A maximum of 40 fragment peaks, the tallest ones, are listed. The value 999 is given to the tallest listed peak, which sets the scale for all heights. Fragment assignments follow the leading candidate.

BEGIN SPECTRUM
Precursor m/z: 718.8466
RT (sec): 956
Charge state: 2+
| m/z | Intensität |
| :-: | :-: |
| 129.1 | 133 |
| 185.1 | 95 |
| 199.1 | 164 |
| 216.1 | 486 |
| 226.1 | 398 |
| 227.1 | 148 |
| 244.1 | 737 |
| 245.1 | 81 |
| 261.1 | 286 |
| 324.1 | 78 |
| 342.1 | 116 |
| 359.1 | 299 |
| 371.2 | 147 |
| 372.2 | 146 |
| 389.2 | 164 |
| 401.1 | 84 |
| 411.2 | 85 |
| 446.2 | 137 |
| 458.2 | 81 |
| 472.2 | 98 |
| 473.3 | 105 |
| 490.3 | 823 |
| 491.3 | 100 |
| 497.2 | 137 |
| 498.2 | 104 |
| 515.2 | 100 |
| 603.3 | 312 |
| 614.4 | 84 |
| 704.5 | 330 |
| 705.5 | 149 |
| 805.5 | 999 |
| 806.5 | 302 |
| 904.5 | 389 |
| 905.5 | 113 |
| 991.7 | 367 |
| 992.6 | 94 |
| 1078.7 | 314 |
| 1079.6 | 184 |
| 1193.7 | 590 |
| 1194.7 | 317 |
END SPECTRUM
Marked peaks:
* 261.1 = y2 +NK
* 389.2 = y3 +Q
* 490.3 = y4 +T
* 603.3 = y5 +I
* 704.5 = y6 +T
* 805.5 = y7 +T
* 904.5 = y8 +V
* 991.7 = y9 +S
* 1078.7 = y10 +S
* 1193.7 = y11 +D
* 244.1 = b2 +NE
* 359.1 = b3 +D
* 446.2 = b4 +S
* 129.1 = y1-H2O
* 371.2 = y3-H2O
* 472.2 = y4-H2O
* 473.3 = y4-NH3
* 226.1 = b2-H2O
* 342.1 = b3-NH3
* 515.2 = b5-H2O
* 216.1 = a2
* 491.3 = y4 isotope
* 705.5 = y6 isotope
* 806.5 = y7 isotope
* 905.5 = y8 isotope
* 992.6 = y9 isotope
* 1079.6 = y10 isotope
* 1194.7 = y11 isotope
Candidates:
* NEDSSVTTITQNK, probability 0.99
Mods: none; Elemental formula: C57H97N17O26; Error: -0.3 ppm; Matched intensity: 87%; Source protein: Uncharacterized protein (Ccel_3122, B8I087); Neutral mass: 1435.679 Da

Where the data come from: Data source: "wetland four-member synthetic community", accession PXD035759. Sample conditions: organism: Ruminiclostridium cellulolyticum + Desulfovibrio vulgaris + Methanospirillum hungatei + Methanosaeta concilii; strain: H10 + Hildenborough + JF-1 + GP6; material: cells (quad-culture cell pellet); medium: modified VM medium with 10 g/L cellulose. Digestion was done with trypsin. Data were collected with HCD fragmentation on LTQ Orbitrap Elite. MS2 resolution: low (0.5 m/z tolerance).